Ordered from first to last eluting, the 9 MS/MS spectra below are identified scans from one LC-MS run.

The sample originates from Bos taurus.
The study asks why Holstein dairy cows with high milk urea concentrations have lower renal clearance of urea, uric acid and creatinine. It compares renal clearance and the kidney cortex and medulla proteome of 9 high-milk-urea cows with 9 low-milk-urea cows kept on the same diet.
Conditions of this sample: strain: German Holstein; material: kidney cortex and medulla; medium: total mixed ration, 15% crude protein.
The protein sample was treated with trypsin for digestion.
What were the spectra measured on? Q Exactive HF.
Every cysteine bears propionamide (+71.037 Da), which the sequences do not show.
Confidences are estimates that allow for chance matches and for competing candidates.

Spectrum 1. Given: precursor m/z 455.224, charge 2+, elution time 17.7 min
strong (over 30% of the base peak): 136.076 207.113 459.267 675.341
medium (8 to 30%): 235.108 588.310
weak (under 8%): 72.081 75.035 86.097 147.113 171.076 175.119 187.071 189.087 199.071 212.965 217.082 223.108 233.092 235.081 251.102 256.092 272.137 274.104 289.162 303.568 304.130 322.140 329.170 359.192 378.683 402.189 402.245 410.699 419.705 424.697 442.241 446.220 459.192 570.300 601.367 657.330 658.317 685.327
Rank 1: AYSEGINR (confidence 99%)
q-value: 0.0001 | Measured neutral mass: 908.433 Da | Order not shown by the fragments: none
Marked peaks:
- 86.097: Imm-L/I
- 136.076: Imm-Y
- 175.119: y1
- 187.071: int(EG)
- 189.087: int(SE-CO)
- 199.071: int(SE-H2O)
- 207.113: a2
- 217.082: int(SE)
- 223.108: int(YS-CO)
- 233.092: int(YS-H2O)
- 235.108: b2
- 251.102: int(YS)
- 256.092: int(SEG-H2O)
- 272.137: y2-NH3
- 274.104: int(SEG)
- 289.162: y2
- 304.130: b3-H2O
- 322.140: b3
- 329.170: y6-H2O++
- 402.245: y3
- 410.699: y7-H2O++
- 419.705: y7++
- 442.241: y4-NH3
- 446.220: precursor-H2O++
- 459.267: y4
- 570.300: y5-H2O
- 588.310: y5
- 657.330: y6-H2O
- 658.317: y6-NH3
- 675.341: y6

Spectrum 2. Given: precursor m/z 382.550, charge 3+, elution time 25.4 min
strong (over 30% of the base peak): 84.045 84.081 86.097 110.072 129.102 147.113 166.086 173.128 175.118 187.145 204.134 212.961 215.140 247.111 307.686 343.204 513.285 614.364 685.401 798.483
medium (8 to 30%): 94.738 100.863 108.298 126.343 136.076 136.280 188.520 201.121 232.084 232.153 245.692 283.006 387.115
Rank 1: VM(ox)TIAPDKVR (confidence 99%)
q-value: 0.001 | Measured neutral mass: 1144.628 Da | Order not shown by the fragments: V1-M2, P6-V9
Marked peaks:
- 84.081: Imm-K-NH3
- 86.097: Imm-L/I
- 175.118: y1
- 247.111: b2
- 307.686: y5++
- 343.204: y6++
- 614.364: y5
- 685.401: y6
- 798.483: y7

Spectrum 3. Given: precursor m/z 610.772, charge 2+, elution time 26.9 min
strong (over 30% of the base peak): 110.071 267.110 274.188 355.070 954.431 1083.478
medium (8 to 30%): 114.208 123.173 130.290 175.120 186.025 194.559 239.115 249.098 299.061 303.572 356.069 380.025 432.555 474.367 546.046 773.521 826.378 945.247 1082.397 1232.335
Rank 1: HEQEYMEVR (confidence 99%)
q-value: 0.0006 | Measured neutral mass: 1219.529 Da | Order not shown by the fragments: E4-E7
Marked peaks:
- 110.071: Imm-H
- 175.120: y1
- 239.115: a2
- 249.098: b2-H2O
- 267.110: b2
- 274.188: y2
- 826.378: y6
- 954.431: y7
- 1083.478: y8

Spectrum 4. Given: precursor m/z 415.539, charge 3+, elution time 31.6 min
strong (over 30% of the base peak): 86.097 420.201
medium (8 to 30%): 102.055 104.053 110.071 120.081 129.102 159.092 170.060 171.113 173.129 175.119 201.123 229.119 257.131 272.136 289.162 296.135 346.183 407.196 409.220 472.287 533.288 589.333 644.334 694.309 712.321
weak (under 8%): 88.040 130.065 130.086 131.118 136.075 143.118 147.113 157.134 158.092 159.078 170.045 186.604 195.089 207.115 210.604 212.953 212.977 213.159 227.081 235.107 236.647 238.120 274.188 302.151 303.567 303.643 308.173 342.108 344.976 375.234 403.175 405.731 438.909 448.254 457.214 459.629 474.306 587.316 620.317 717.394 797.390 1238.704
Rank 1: TGHLSESLMNR (confidence 99%)
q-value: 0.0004 | Measured neutral mass: 1243.595 Da | Order not shown by the fragments: T1-G2, S5-E6
Marked peaks:
- 86.097: Imm-L/I
- 102.055: Imm-E
- 104.053: Imm-M
- 110.071: Imm-H
- 158.092: y1-NH3
- 159.078: b2
- 173.129: int(LS-CO)
- 175.119: y1
- 195.089: int(GH)
- 201.123: int(LS)
- 210.604: y3++
- 272.136: y2-NH3
- 289.162: y2
- 296.135: b3
- 302.151: y5-NH3++
- 308.173: int(GHL)
- 403.175: y3-NH3
- 409.220: b4
- 420.201: y3
- 533.288: y4
- 620.317: y5
- 694.309: b7-H2O
- 712.321: b7

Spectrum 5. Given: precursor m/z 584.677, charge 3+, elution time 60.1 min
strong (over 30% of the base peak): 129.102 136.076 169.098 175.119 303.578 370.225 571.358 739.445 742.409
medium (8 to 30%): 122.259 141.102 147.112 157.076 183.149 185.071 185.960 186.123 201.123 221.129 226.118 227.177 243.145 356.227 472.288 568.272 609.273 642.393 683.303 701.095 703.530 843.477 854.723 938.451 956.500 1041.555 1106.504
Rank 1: GKPVNSLFVAPAVTPVR (confidence 90%)
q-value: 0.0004 | Measured neutral mass: 1751.009 Da | Order not shown by the fragments: G1-K2, P3-F8, V9-A10, T14-V16
Marked peaks:
- 169.098: b2-NH3
- 175.119: y1
- 186.123: b2
- 370.225: y7++
- 472.288: y4
- 571.358: y5
- 642.393: y6
- 739.445: y7
- 843.477: b8

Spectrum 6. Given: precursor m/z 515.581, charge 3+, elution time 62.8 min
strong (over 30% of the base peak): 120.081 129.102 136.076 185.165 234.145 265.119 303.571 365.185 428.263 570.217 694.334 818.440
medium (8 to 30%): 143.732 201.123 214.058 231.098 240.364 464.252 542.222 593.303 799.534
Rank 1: YEGGYPALTEVMSK (confidence 90%)
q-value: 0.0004 | Measured neutral mass: 1543.721 Da | Order not shown by the fragments: Y1-Y5, P6-L8, S13-K14
Marked peaks:
- 129.102: y1-H2O
- 136.076: Imm-Y
- 231.098: int(TE)
- 234.145: y2
- 265.119: a2
- 365.185: y3
- 464.252: y4
- 542.222: a5
- 570.217: b5
- 593.303: y5
- 694.334: y6

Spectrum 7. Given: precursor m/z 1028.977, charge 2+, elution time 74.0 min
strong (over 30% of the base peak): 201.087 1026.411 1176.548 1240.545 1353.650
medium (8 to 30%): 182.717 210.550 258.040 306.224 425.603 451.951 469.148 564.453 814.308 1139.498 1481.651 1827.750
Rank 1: AELDFGAITLNSM(ox)DATSER (confidence 90%)
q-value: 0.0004 | Measured neutral mass: 2055.939 Da | Order not shown by the fragments: A1-E2, L3-A7, N11-R19
Marked peaks:
- 201.087: b2
- 1026.411: y9
- 1139.498: y10
- 1176.548: y11-CH4SO
- 1240.545: y11
- 1353.650: y12

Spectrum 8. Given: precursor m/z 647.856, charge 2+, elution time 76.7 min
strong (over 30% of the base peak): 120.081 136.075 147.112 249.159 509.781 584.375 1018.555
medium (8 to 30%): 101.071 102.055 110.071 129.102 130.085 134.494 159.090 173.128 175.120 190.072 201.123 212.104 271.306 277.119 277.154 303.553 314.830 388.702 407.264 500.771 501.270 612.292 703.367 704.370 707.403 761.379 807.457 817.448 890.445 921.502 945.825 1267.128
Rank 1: YLPNTALDLFK (confidence 99%)
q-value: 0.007 | Measured neutral mass: 1293.697 Da | Order not shown by the fragments: Y1-L2, T5-D8, L9-F10
Marked peaks:
- 120.081: Imm-F
- 129.102: y1-H2O
- 130.085: y1-NH3
- 136.075: Imm-Y
- 147.112: y1
- 212.104: int(PN)
- 249.159: a2
- 277.154: b2
- 407.264: y3
- 500.771: y9-H2O++
- 501.270: y9-NH3++
- 509.781: y9++
- 807.457: y7
- 921.502: y8
- 1018.555: y9

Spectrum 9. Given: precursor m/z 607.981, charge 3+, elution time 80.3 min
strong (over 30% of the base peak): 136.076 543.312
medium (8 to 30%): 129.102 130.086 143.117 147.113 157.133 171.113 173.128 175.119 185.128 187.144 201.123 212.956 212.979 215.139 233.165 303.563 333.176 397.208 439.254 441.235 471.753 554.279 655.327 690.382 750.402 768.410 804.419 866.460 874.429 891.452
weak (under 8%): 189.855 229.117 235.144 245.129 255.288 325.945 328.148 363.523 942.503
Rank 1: TPEIVDLYSNFPIGEK (confidence 99%)
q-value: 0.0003 | Measured neutral mass: 1820.921 Da | Order not shown by the fragments: T1-E3, V5-D6, P12-I13, G14-E15
Marked peaks:
- 129.102: y1-H2O
- 130.086: y1-NH3
- 136.076: Imm-Y
- 147.113: y1
- 171.113: a2
- 201.123: int(DL-CO)
- 229.117: int(DL)
- 245.129: int(FP)
- 328.148: b3
- 333.176: y3
- 397.208: int(PIGE)
- 439.254: int(PEIV)
- 441.235: b4
- 543.312: y5
- 554.279: int(PEIVD)
- 655.327: b6
- 690.382: y6
- 750.402: b7-H2O
- 768.410: b7
- 804.419: y7
- 874.429: y8-NH3
- 891.452: y8